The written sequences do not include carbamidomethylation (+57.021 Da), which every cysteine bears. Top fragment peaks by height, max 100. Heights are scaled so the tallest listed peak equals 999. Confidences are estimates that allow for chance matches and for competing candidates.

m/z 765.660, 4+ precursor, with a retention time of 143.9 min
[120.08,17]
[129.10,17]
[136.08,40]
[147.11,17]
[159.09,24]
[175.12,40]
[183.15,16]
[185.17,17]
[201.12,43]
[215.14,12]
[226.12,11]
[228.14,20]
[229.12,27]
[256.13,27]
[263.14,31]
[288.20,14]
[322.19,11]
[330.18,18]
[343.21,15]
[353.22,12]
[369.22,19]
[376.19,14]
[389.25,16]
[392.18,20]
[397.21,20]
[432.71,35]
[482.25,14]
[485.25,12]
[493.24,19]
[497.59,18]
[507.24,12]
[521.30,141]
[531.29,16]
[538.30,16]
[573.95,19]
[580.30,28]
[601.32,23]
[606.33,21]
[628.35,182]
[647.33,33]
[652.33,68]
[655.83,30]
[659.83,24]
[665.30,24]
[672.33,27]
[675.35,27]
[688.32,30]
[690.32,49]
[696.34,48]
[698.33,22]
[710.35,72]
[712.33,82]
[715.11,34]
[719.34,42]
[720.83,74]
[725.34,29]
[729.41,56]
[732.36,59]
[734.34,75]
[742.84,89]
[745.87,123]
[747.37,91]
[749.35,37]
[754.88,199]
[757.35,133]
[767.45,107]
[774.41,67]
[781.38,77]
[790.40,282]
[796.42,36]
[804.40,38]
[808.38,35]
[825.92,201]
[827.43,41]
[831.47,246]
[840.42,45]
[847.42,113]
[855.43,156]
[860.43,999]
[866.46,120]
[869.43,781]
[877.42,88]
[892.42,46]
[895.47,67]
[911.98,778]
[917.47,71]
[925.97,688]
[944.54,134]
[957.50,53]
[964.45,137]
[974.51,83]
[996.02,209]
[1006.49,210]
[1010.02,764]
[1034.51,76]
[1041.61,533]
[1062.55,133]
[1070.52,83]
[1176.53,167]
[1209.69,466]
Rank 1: TAAGRPTEREPGSPTAASLPAPLGESLQAVK
Assignment confidence: fairly confident
Modified residues: none | Molecular formula: C131H219N39O45 | Calculated mass: 3058.6047 Da | Explained intensity: 56% | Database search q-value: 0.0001 | Organism: Toxoplasma gondii | Observed mass: 3058.611 Da | Residues the ladder does not order: T1-S13, P14-T15, G24-V30
Assignments: 147.11 y1 | 831.47 y8 | 944.54 y9 | 1041.61 y10 | 521.30 y10^2 | 1209.69 y12 | 655.83 b13^2 | 754.88 b15^2 | 790.40 b16^2 | 825.92 b17^2 | 869.43 b18^2 | 925.97 b19^2 | 974.51 b20^2 | 1010.02 b21^2 | 129.10 y1-18 | 767.45 y16-18^2 | 226.12 b3-18 | 647.33 b13-17^2 | 745.87 b15-18^2 | 860.43 b18-18^2 | 917.47 b19-17^2 | 201.12 SL internal | 369.22 ASLP internal | 397.21 PLGE internal | 710.35 PTEREP internal

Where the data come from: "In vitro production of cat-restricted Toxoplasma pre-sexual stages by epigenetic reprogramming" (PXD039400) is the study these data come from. The study covers Homo sapiens and Toxoplasma gondii RH. Recorded for this sample: strain: RH AP2XII-1 mAID / AP2XI-2 mAID; material: infected human foreskin fibroblast cells; genotype: AP2XII-1 and AP2XI-2 conditional double knockdown (auxin-inducible degron); treatment: indole-3-acetic acid (AP2 depletion); time: 48 h; medium: DMEM with 10% fetal bovine serum. Digestion of the proteins employed trypsin. The experiment used Q Exactive HF as its mass spectrometer.